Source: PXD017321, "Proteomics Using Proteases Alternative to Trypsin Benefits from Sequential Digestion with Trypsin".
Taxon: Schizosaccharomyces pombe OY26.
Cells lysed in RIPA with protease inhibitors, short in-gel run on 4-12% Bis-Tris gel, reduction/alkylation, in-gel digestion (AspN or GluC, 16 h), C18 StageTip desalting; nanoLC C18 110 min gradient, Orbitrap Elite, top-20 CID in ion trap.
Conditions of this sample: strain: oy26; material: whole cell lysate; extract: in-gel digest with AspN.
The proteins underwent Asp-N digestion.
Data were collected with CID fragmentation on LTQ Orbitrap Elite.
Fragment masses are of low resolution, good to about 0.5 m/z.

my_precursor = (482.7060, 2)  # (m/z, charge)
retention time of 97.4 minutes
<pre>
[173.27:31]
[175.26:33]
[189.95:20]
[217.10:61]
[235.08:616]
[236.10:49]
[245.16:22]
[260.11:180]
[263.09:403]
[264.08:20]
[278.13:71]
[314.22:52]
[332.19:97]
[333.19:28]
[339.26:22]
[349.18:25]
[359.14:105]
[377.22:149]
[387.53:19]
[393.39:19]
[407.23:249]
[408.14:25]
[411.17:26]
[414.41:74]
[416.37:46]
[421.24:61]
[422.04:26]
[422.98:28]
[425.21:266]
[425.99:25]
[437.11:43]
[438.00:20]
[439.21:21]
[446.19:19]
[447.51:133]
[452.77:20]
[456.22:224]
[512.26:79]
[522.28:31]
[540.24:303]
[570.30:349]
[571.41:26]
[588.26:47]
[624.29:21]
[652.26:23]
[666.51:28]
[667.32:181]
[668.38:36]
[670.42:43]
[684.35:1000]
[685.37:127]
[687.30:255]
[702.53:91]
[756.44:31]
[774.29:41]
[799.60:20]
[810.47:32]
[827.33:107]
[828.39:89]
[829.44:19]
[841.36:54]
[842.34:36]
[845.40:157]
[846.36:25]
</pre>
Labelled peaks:
278.13 y3 +SAT
425.21 y4 +F
588.26 y5 +Y
702.53 y6 +N
263.09 b2 +DF
377.22 b3 +N
540.24 b4 +Y
687.30 b5 +F
774.29 b6 +S
845.40 b7 +A
260.11 y3-H2O
407.23 y4-H2O
570.30 y5-H2O
684.35 y6-H2O
245.16 b2-H2O
359.14 b3-H2O
522.28 b4-H2O
827.33 b7-H2O
235.08 a2
349.18 a3
512.26 a4
408.14 y4-H2O 13C
571.41 y5-H2O 13C
685.37 y6-H2O 13C
846.36 b7 13C
Best hit: DFNYFSAT
Conf.: 99%
Modifications: none
Explained intensity: 72%
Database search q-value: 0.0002
From protein: Zuotin (zuo1, Q9Y7I8)
Measured neutral mass: 963.397 Da
Order not shown by the fragments: D1-F2